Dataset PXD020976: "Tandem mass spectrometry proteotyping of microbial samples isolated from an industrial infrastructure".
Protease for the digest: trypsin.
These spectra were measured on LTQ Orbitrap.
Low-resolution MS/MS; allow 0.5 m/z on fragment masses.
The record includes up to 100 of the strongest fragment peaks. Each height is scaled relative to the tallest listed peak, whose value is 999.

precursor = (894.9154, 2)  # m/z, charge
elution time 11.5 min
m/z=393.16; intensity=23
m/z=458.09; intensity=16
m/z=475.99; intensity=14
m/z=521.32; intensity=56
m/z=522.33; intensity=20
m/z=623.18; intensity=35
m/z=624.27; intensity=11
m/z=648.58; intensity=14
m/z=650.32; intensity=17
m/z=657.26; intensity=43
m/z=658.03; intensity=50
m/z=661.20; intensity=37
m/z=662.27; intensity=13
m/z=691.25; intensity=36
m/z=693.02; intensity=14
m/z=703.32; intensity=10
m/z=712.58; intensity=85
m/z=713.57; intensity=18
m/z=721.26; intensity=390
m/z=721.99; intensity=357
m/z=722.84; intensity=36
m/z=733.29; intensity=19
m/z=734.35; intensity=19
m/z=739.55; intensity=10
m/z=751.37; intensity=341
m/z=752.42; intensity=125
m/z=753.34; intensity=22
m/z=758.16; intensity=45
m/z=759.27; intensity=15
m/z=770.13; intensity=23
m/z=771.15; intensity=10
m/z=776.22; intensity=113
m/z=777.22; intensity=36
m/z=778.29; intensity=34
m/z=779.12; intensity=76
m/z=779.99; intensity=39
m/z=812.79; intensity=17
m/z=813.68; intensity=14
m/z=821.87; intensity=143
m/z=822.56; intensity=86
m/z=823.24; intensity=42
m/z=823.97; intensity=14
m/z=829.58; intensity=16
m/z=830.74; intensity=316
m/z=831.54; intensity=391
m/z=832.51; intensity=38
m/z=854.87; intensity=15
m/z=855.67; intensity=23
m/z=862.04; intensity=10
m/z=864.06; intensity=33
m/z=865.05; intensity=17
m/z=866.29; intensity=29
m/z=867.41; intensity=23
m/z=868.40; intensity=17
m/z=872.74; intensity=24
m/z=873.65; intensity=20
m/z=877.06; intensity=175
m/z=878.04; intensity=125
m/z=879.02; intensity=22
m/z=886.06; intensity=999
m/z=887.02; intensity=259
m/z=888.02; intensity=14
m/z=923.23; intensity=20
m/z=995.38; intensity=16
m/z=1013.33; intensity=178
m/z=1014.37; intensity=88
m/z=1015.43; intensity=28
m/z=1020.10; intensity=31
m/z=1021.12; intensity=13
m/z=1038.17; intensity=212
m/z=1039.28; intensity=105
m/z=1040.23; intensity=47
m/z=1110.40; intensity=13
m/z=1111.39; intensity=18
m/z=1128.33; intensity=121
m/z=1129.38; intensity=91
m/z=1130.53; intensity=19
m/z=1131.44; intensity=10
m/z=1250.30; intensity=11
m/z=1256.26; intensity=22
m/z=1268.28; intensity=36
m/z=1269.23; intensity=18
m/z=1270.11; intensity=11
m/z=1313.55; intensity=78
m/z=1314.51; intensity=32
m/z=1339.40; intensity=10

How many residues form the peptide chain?
A total of 16 residues.

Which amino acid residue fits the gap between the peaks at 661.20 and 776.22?
For a gap of 115.02, the match is aspartate (D), with residue mass 115.03.

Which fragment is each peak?
| m/z | ion |
|---|---|
| 521.32 | y4 |
| 751.37 | y6 |
| 866.29 | y7 |
| 1013.33 | y8 |
| 1128.33 | y9 |
| 1313.55 | y11 |
| 657.26 | y11(2+) |
| 721.26 | y13(2+) |
| 661.20 | b7 |
| 776.22 | b8 |
| 923.23 | b9 |
| 1038.17 | b10 |
| 1268.28 | b12 |
| 821.87 | b15(2+) |
| 758.16 | b8-H2O |
| 886.06 | precursor-H2O(2+) |
| 522.33 | y4 isotope |
| 662.27 | b7 isotope |
| 752.42 | y6 isotope |
| 777.22 | b8 isotope |
| 1014.37 | y8 isotope |
| 1039.28 | b10 isotope |
| 1129.38 | y9 isotope |
| 1269.23 | b12 isotope |
| 1314.51 | y11 isotope |

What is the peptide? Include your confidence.
MTDGAGKDFDTEAFRK
Match confidence: 99%

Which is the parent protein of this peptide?
DUF2059 domain-containing protein (GJQ57_20110, A0A7X2LC34, Ralstonia pickettii), residues 97 to 112; the same sequence is also encoded elsewhere (other genes: 1).